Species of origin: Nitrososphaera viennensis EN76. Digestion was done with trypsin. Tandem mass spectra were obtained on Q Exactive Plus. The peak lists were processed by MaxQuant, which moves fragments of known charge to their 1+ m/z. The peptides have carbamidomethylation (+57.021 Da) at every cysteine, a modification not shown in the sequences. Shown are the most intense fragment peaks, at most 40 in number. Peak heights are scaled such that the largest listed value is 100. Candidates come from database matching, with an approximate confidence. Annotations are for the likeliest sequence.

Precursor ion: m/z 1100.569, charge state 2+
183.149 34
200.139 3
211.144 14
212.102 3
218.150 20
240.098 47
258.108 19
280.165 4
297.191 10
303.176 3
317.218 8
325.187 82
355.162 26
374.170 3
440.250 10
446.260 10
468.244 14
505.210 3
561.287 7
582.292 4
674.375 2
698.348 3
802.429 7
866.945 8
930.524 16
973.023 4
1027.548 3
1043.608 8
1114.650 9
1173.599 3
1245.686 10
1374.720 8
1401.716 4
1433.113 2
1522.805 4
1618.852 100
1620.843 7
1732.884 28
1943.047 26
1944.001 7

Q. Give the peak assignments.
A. 218.150: y2 +AK; 317.218: y3 +V; 446.260: y4 +E; 561.287: y5 +D; 674.375: y6 +L; 802.429: y7 +Q; 930.524: y8 +K; 1043.608: y9 +L; 1114.650: y10 +A; 1245.686: y11 +M; 1374.720: y12 +E; 1618.852: y14 +PF; 1732.884: y15 +N; 866.945: y15²⁺; 1943.047: y17 +PI; 258.108: b2 +[Acetyl]-SQ; 355.162: b3 +P; 468.244: b4 +I; 582.292: b5 +N; 200.139: y2-H2O; 240.098: b2-H2O; 440.250: a4; 183.149: internal PI-CO; 211.144: internal PI; 212.102: internal NP; 325.187: internal PIN; 374.170: internal PFE; 505.210: internal PFEM; 698.348: internal PINPFE

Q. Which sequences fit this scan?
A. [Acetyl]-SQPINPFEMALKQLDEVAK (99%)

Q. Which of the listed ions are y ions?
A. y2, y3, y4, y5, y6, y7, y8, y9, y10, y11, y12, y14, y15 and y17.

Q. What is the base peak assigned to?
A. The peak at m/z 1618.852 is y14: the last 14 residues (PFEMALKQLDEVAK), charge 1+.

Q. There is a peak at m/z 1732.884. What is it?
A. m/z 1732.884 represents y15, namely the last 15 residues (NPFEMALKQLDEVAK), charge 1+.

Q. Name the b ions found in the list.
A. b2, b3, b4 and b5.